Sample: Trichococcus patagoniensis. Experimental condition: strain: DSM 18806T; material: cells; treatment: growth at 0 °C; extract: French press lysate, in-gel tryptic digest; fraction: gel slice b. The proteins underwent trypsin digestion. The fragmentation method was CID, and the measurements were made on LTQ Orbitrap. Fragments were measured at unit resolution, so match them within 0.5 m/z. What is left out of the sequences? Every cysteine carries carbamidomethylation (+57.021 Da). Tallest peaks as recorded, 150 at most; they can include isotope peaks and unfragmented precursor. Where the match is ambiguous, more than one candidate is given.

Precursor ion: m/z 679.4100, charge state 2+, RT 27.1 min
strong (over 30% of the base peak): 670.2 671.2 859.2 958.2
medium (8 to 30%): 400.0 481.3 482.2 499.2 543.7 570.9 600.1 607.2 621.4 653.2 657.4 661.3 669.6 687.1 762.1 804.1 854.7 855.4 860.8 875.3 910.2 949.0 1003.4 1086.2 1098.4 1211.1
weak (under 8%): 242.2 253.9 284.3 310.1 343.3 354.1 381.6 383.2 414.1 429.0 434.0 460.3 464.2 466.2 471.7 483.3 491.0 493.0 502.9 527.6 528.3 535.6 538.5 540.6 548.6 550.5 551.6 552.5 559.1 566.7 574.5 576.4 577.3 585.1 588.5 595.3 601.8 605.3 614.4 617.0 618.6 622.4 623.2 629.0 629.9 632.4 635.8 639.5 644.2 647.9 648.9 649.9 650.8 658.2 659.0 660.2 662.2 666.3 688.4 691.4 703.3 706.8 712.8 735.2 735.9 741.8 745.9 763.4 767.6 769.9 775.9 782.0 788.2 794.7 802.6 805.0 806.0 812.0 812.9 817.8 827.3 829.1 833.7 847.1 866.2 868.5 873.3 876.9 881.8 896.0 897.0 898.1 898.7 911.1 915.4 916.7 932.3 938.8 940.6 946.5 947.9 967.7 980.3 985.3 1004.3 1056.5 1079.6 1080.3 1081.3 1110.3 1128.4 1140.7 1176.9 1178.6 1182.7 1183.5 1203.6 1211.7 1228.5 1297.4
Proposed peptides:
- GTIKVGDQVSLLK (99%)
Mods: none | Molecular formula: C60H108N16O19 | Calculated monoisotopic mass: 1356.7977 Da | Precursor mass error: +5.7 ppm | Share of listed intensity explained: 34% | Bonds covered: 8 of 12 | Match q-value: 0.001 | Source protein: Large ribosomal subunit assembly factor BipA (bipA, A0A2T5IRC9) | Order not shown by the fragments: G1-T2, G6-D7, V9-S10, L12-K13
Ion assignments: {"559.1": "y5", "687.1": "y6", "859.2": "y8", "958.2": "y9", "1086.2": "y10", "543.7": "y10^2+", "600.1": "y11^2+", "400.0": "b4", "499.2": "b5", "985.3": "b10", "1098.4": "b11", "253.9": "b3-18", "653.2": "b7-18", "1081.3": "b11-17", "670.2": "parent-18^2+"}